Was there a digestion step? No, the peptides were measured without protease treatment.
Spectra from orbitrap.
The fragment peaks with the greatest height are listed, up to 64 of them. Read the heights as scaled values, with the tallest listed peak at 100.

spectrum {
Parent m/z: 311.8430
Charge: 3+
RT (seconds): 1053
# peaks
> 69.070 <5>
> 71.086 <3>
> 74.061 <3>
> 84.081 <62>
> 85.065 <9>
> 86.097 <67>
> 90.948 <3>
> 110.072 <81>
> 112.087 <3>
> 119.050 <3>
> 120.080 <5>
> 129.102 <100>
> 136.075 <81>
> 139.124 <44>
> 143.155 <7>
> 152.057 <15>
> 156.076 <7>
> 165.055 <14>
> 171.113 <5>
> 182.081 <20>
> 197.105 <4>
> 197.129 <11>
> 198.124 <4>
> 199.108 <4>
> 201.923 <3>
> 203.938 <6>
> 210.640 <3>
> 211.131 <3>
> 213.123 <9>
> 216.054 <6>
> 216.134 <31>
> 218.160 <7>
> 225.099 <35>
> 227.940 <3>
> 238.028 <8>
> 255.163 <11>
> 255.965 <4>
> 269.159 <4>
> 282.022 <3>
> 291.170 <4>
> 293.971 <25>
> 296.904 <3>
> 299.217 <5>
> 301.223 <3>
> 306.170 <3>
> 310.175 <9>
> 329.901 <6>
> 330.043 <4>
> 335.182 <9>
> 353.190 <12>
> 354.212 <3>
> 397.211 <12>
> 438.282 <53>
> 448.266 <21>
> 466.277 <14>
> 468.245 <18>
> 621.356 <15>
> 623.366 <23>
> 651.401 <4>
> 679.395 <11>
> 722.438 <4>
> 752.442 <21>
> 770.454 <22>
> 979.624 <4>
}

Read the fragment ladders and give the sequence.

Precursor neutral mass is 932.507 Da (m/z 311.8430, charge state 3+).

Starting from water plus a proton (19.018), the y series reads from the C-terminus:
y1 182.081: +163.063 = Y
y2 310.175: +128.094 = K
y3 397.211: +87.036 = S
y4 468.245: +71.034 = A
The whole peptide (MH+) lies 465.27 above the last y ion, matching a gap, left open

b ladder, read from the N-terminal end, beginning with a proton (1.007):
b2 225.099: +224.092 = a gap consistent with H + S
b3 353.190: +128.091 = K
b4 466.277: +113.087 = L/I
b ion 752.442: +286.165 = a gap, left open
Remaining mass between the last b ion and MH+ - H2O: 163.06 = Y

Combined: [gap 224.092]KLASKY. These steps give only the mass of each gap. L = Leu or Ile.

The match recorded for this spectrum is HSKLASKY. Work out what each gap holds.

HS accounts for the 224.092 gap (calc. 224.091).
Its calculated mass is 932.508 Da, and the precursor gives 932.507.

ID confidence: secure, 99%
Annotation:
110.07	immonium H
136.08	immonium Y
86.10	immonium L/I
84.08	immonium K-NH3
438.28	a_4+
225.10	b_2+
216.13	internal SK
752.44	b_7+
448.27	b_4-H2O+
182.08	y_1+
468.25	y_4+
466.28	b_4+
353.19	b_3+
397.21	y_3+
310.18	y_2+
335.18	b_3-H2O+
198.12	internal SK-H2O
199.11	y_3++
197.11	a_2+
269.16	b_5++
291.17	y_5++
306.17	prec-NH3+++